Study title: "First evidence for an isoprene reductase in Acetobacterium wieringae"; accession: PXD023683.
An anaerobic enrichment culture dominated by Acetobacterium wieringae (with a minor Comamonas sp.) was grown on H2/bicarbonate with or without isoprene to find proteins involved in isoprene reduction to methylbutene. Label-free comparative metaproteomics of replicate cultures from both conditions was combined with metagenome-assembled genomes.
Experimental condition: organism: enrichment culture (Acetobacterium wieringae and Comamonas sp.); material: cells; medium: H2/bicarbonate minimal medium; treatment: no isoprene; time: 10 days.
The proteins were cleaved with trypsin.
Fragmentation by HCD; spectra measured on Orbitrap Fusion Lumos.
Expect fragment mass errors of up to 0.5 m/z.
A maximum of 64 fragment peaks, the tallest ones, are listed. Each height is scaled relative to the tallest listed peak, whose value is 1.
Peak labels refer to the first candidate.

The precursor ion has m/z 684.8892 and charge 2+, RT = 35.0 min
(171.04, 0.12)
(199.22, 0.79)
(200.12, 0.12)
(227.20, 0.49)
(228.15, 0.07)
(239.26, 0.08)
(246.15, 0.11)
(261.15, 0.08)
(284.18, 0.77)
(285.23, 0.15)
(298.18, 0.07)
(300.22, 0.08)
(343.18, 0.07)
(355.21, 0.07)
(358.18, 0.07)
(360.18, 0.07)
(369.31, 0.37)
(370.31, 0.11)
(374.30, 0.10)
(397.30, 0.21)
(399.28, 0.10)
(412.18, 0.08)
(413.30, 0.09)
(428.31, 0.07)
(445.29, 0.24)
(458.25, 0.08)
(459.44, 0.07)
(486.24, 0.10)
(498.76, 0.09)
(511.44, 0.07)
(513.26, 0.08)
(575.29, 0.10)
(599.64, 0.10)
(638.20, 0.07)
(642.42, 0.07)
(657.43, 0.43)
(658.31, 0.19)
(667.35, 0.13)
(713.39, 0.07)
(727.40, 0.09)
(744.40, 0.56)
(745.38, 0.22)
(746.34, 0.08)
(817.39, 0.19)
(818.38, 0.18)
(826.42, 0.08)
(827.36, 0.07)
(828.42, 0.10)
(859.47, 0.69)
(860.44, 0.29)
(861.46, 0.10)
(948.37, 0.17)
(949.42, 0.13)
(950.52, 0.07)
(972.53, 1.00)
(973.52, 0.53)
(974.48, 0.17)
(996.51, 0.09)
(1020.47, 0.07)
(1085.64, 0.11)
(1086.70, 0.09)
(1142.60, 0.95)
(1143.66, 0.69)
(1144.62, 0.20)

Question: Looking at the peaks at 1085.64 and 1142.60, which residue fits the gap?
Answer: The interval measures 56.96 and matches glycine (G), residue mass 57.02.

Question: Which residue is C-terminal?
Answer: Lysine (K)

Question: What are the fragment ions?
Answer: {"y2": 246.15, "y4": 374.30, "y5": 445.29, "y7": 657.43, "y8": 744.40, "y9": 859.47, "y10": 972.53, "y11": 1085.64, "y12": 1142.60, "b2": 227.20, "b3": 284.18, "b4": 397.30, "y3-NH3": 300.22, "y5-NH3": 428.31, "y8-NH3": 727.40, "a2": 199.22, "a4": 369.31, "y7 isotope": 658.31, "y8 isotope": 745.38, "y9 isotope": 860.44, "y10 isotope": 973.52, "y11 isotope": 1086.70, "y12 isotope": 1143.66}

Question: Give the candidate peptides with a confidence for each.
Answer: IIGILDSPDAGAVK - confident, 99%

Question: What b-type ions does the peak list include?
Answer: b2, b3 and b4.

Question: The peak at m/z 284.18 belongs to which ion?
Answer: The signal at m/z 284.18 is annotated b3: the first 3 residues (IIG), charge 1+.

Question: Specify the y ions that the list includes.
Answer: y2, y4, y5, y7, y8, y9, y10, y11 and y12.

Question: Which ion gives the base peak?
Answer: The ion observed at m/z 972.53 is y10. It represents the last 10 residues (LDSPDAGAVK), charge 1+.